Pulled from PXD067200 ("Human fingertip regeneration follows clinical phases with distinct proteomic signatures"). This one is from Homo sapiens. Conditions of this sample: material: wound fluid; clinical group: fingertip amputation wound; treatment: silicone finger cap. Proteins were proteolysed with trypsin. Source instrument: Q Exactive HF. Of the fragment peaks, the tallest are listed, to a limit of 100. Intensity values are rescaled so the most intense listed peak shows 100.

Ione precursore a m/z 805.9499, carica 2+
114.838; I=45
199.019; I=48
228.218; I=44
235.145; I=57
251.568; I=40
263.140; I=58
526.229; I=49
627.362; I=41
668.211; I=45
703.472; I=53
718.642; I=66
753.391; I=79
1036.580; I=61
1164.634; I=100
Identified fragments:
a2	235.145
b2	263.140
y7	753.391
y10	1036.580
y11	1164.634
Assignment: YVAIQAVLSLYASGR, 90%
Modified residues: none
Matched intensity: 45%
Neutral mass: 1609.885 Da
Peptide ends: one end was not made by the enzyme